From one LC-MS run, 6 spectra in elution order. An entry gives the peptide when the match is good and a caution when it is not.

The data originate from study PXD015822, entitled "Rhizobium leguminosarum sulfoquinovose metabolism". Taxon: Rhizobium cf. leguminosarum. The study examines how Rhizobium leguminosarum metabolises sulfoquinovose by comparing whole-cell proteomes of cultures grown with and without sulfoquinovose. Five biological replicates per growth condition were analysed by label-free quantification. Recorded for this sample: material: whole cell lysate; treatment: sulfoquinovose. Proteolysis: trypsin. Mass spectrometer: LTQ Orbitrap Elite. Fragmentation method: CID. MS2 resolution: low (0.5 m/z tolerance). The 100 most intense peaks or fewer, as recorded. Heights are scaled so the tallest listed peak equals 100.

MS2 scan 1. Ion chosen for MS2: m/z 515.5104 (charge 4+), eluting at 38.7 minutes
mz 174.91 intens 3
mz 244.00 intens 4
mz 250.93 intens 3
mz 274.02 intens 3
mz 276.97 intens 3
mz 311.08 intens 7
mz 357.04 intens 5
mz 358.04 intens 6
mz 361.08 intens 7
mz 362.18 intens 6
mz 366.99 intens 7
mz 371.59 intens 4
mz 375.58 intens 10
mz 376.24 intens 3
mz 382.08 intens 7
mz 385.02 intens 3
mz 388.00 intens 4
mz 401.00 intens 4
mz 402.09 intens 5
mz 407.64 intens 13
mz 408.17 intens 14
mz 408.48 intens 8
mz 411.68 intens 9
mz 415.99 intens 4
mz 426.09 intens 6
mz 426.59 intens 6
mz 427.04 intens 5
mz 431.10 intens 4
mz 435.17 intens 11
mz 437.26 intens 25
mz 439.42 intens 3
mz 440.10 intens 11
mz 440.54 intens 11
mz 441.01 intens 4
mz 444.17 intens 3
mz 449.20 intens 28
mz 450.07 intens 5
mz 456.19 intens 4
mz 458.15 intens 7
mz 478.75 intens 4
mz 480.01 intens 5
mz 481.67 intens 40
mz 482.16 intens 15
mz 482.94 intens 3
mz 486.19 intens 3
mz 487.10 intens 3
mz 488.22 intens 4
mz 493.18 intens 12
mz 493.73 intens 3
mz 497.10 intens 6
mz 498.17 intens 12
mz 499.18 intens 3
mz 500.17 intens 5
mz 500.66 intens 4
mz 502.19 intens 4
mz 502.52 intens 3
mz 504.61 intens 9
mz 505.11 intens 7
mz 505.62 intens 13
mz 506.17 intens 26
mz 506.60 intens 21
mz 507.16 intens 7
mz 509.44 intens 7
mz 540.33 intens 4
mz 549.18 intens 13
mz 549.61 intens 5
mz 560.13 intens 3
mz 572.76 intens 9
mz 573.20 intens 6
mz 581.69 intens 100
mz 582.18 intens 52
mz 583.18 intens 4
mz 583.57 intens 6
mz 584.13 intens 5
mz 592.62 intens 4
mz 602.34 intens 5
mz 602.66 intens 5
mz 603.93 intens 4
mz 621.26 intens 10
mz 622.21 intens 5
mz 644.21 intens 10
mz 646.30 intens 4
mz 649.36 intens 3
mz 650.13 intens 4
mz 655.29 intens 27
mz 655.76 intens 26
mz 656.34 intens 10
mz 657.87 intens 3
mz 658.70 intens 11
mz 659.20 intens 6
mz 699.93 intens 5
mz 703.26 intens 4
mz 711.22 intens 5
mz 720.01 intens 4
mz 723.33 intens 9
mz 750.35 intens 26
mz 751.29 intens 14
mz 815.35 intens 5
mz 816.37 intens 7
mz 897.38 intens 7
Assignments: b7++ (449.20), y8++ (481.67), b4 (493.18), b9++ (549.18), y10++ (581.69), b5 (621.26), b5 M+1 (622.21), y5 (649.36), y11++ (655.29), b6 (750.35), b6 M+1 (751.29), b7 (897.38)
Match: LHLEQEFEAGQQYKPNK
ID confidence: very high, 98%
PTMs: none
Calculated mass: 2058.0171 Da
Intensity explained: 31%
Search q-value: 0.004

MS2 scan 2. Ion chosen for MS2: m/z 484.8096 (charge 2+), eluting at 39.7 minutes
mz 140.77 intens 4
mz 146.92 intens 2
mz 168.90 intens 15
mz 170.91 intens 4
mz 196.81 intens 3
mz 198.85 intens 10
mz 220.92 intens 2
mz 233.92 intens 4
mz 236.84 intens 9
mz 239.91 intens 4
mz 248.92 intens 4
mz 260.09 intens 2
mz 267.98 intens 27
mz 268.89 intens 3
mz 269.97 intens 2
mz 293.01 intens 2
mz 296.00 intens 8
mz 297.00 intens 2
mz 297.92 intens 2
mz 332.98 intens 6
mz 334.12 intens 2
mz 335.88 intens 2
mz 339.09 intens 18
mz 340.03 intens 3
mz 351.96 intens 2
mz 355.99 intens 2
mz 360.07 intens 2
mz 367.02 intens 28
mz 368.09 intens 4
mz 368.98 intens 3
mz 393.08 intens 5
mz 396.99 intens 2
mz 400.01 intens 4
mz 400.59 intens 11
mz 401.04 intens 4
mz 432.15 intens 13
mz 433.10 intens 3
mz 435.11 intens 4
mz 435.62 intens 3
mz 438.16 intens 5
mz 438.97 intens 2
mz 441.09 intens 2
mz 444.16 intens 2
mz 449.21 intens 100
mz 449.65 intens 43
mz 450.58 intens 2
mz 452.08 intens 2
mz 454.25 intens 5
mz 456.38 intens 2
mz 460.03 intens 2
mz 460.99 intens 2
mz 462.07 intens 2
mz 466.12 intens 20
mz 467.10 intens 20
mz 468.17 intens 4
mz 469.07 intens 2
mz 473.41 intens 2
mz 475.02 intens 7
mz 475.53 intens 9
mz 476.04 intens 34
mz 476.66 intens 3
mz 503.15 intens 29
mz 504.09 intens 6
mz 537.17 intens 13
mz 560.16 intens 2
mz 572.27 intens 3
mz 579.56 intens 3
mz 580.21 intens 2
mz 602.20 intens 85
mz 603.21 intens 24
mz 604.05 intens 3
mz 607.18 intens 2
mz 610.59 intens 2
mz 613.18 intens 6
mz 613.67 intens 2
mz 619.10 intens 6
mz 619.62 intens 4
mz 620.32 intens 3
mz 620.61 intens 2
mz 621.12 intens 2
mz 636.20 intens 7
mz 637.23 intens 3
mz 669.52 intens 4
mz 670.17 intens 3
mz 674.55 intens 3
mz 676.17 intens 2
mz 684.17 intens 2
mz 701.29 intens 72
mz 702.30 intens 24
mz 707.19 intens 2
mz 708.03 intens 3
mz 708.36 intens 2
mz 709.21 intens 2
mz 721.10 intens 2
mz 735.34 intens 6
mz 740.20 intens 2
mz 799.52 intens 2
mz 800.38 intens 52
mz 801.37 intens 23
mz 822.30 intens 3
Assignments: y1 (146.92), b2 (168.90), y2 (233.92), a3 (239.91), b3 (267.98), y3 (332.98), a4 (339.09), b4 (367.02), b4 M+1 (368.09), y8++ (400.59), y4 (432.15), y4 M+1 (433.10), y9++ (449.21), b5 (466.12), prec-H2O++ (476.04), y5 (503.15), y5 M+1 (504.09), b6 (537.17), y6 (602.20), y6 M+1 (603.21), b7 (636.20), b7 M+1 (637.23), y7 (701.29), y7 M+1 (702.30), b8 (735.34), y8 (800.38), y8 M+1 (801.37), b9 (822.30)
Match: APVVVAVVSK
ID confidence: very high, 99%
PTMs: none
Calculated mass: 967.6066 Da
Intensity explained: 69%
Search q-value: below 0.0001

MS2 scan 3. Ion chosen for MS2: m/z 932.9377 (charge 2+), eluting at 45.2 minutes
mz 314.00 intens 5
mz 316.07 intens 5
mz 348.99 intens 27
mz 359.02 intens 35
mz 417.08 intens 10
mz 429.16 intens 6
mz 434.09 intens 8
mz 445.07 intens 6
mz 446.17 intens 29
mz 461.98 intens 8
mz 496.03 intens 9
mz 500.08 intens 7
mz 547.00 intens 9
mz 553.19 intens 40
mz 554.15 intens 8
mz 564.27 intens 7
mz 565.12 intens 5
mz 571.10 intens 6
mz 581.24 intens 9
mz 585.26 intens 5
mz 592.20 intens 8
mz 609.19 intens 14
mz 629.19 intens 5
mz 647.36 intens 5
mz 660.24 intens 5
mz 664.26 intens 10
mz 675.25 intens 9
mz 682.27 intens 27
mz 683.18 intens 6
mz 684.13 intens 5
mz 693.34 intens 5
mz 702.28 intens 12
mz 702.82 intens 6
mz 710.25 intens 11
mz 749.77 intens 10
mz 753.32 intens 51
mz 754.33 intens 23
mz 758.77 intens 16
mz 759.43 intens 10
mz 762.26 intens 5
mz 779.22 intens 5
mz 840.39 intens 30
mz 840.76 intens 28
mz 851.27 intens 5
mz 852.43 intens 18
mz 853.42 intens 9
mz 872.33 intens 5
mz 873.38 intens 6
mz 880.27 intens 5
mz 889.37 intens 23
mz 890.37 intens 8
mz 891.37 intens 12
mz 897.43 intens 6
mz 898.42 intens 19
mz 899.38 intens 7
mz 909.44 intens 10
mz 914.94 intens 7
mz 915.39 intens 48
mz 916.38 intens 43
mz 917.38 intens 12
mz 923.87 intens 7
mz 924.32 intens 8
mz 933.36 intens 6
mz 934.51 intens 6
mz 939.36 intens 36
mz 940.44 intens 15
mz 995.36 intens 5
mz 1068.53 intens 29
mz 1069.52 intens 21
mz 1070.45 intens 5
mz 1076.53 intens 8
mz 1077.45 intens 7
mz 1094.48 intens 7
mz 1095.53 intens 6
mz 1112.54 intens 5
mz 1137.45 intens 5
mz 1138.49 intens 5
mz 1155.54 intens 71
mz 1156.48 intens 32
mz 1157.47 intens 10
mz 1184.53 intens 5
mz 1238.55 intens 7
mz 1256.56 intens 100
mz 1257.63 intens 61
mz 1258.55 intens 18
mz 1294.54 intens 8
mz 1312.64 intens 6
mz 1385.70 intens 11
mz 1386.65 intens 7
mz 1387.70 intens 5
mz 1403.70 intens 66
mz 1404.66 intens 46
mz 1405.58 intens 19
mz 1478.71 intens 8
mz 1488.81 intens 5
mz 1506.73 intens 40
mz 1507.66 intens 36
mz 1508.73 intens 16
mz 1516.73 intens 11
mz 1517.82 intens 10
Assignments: b3 (348.99), y3 (359.02), a4 (434.09), b4-NH3 (445.07), y4 (496.03), y5 (553.19), y5 M+1 (554.15), a5 (581.24), b5-NH3 (592.20), b5 (609.19), y6-H2O (664.26), y6 (682.27), y6 M+1 (683.18), b6-NH3 (693.34), y13++ (702.28), b6 (710.25), y7 (753.32), y7 M+1 (754.33), y14++ (758.77), b7-H2O (779.22), y15++ (840.39), y8 (852.43), y8 M+1 (853.42), y16++ (897.43), a8 (898.42), b8-NH3 (909.44), prec-H2O++ (923.87), y9 (939.36), y9 M+1 (940.44), b9-H2O (995.36), y10 (1068.53), y10 M+1 (1069.52), b10-H2O (1094.48), b10 (1112.54), y11-H2O (1137.45), y11-NH3 (1138.49), y11 (1155.54), y11 M+1 (1156.48), y12-H2O (1238.55), y12 (1256.56), y12 M+1 (1257.63), b12-H2O (1294.54), b12 (1312.64), y13-H2O (1385.70), y13 (1403.70), y13 M+1 (1404.66), a14 (1478.71), b14 (1506.73), b14 M+1 (1507.66), y14 (1516.73), y14 M+1 (1517.82)
Match: ANYLFTSESVAEGHPDK
ID confidence: very high, 99%
PTMs: none
Calculated mass: 1863.8639 Da
Intensity explained: 68%
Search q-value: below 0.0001

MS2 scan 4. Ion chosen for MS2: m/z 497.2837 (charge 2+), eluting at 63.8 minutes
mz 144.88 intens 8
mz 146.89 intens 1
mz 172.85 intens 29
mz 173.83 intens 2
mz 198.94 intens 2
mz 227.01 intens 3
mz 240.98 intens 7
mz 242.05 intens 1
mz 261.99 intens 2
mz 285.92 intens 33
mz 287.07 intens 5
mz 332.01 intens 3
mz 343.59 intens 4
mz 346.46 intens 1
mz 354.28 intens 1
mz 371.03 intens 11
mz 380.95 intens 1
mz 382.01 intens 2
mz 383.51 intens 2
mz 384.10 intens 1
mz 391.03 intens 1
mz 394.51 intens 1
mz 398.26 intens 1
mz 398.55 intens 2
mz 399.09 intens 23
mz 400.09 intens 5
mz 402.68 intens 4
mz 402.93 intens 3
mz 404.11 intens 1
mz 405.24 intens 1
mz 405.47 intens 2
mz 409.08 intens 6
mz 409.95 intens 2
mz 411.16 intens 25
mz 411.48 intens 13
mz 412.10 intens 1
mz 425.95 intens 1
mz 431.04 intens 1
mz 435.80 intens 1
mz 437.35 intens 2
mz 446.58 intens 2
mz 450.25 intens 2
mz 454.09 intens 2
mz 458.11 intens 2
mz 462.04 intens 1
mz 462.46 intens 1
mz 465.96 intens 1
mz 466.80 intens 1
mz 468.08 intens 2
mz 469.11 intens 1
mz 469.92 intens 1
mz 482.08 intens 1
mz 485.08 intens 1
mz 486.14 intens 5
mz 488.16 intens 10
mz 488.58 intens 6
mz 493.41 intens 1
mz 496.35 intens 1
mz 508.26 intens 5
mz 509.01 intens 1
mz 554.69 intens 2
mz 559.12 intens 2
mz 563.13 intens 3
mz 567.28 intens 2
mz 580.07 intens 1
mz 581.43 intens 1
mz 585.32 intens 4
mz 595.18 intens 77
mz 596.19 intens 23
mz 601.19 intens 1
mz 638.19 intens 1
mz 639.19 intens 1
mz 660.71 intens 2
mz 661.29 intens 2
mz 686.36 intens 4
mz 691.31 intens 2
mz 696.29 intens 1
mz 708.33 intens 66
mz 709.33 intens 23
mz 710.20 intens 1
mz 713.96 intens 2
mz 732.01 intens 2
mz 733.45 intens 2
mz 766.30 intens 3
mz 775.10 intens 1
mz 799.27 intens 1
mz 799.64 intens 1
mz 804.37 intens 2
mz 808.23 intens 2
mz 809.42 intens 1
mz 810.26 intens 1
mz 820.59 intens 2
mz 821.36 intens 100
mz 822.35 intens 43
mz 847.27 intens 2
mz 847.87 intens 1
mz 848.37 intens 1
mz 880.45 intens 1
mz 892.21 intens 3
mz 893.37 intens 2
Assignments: a2 (144.88), b2 (172.85), y2 (261.99), b3 (285.92), a4 (371.03), b4 (399.09), b4 M+1 (400.09), y3 (409.08), y3 M+1 (409.95), y7++ (411.16), b5 (486.14), prec-H2O++ (488.16), y4 (508.26), b6 (585.32), y5 (595.18), y5 M+1 (596.19), y6-NH3 (691.31), y6 (708.33), y6 M+1 (709.33), y7-NH3 (804.37), y7 (821.36), y7 M+1 (822.35), b8 (847.27)
Match: TALLSVFDK
ID confidence: low, 50%
Could also be: TALISVFDK (low, 50%)
Leucine and isoleucine cannot be told apart here.

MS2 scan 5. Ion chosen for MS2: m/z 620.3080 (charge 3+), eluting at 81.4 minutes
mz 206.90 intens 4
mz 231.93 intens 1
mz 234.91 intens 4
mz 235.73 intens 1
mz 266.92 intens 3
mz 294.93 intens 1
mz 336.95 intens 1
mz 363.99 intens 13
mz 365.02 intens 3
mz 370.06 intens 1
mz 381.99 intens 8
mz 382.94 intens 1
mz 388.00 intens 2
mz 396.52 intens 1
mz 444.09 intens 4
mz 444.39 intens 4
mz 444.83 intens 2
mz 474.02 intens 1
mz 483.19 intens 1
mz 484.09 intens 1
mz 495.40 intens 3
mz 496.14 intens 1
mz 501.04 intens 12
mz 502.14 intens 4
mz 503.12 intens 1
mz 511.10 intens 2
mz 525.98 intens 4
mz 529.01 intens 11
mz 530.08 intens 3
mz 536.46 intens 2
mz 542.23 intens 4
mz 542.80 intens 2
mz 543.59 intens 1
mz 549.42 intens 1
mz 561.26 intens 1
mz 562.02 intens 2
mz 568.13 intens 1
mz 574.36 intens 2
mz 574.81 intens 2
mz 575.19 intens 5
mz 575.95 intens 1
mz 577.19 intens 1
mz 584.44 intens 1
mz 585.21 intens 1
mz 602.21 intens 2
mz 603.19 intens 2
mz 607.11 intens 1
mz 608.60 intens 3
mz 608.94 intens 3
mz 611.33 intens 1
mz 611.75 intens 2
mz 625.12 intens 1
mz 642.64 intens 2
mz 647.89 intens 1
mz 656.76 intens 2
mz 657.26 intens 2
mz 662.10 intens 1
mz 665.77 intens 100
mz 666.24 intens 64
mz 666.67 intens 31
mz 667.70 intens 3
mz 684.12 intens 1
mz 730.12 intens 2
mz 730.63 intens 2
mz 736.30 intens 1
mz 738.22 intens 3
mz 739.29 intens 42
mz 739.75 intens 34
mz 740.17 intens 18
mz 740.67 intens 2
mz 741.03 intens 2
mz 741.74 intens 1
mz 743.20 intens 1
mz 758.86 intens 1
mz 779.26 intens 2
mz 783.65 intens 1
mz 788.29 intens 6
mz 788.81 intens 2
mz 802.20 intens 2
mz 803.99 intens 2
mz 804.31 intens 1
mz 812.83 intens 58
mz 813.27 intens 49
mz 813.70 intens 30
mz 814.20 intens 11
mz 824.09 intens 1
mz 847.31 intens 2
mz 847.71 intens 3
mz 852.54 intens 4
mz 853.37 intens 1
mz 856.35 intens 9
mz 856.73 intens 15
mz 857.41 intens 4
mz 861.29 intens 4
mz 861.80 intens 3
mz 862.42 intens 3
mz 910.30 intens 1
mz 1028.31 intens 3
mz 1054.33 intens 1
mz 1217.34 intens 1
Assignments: a2 (206.90), b2 (234.91), b3-H2O or y9+++ (363.99), b3 (381.99), b3 M+1 (382.94), a4 (501.04), b4-H2O (511.10), b4 (529.01), b4 M+1 (530.08), y5 (575.19), b11++ (642.64), y12++ (665.77), y6 (738.22), y13++ (739.29), y14++ (812.83), y15++ (856.73)
Match: FSFFPSGTHLYTLEGR
ID confidence: very high, 99%
PTMs: none
Calculated mass: 1857.9050 Da
Intensity explained: 42%
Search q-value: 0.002

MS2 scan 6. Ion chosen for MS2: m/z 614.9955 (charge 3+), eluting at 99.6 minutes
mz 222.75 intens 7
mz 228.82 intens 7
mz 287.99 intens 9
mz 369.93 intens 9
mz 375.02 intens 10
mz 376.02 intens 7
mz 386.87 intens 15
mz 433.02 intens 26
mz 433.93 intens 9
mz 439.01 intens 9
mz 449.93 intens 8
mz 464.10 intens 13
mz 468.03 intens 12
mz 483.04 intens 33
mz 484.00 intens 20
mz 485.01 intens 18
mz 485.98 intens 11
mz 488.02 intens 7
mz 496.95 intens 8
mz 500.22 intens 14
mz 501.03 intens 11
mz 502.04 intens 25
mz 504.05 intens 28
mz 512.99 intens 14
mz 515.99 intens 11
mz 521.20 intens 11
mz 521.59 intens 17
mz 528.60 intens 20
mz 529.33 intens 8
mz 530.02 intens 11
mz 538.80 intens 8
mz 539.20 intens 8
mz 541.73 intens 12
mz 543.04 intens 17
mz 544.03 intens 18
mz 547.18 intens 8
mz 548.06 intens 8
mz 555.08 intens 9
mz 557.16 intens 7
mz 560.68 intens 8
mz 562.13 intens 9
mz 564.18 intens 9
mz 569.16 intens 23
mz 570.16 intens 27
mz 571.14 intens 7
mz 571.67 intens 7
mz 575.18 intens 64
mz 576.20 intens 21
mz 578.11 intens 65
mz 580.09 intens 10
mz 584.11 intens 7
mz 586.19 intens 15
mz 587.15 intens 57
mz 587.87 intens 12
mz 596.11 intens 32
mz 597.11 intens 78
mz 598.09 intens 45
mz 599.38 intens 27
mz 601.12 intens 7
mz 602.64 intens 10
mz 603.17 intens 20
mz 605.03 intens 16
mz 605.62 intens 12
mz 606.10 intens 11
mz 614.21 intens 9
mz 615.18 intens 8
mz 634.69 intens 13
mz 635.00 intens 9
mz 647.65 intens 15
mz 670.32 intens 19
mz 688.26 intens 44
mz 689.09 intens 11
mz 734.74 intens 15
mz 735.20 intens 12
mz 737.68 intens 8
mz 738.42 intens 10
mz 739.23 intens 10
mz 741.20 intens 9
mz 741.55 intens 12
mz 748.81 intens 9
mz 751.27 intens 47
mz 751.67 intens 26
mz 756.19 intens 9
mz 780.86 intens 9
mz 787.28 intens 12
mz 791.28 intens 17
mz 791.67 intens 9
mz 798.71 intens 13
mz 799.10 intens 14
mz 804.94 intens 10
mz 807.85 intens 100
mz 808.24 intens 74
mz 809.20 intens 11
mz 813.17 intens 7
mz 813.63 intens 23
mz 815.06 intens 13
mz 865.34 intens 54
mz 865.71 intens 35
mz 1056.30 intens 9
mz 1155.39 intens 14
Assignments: y3 (375.02), b8++ (464.10), y4 (504.05), b9++ (528.60), y5-H2O (557.16), y5 (575.18), y5 M+1 (576.20), b10++ (578.11), b11++ (634.69), b12++ or y6-H2O (670.32), y6 (688.26), y6 M+1 (689.09), b13++ (734.74), y13++ (751.27), y7 (787.28), b14++ (791.28), y14++ (807.85), y15++ (865.34), b9 (1056.30), b10 (1155.39)
Match: IDLNRPM(+15.99)AEVLAELSR
ID confidence: moderate, 70%
Could also be: IDLNRPMTDVLAELSR (very low, 30%)
Different peptides fit this precursor.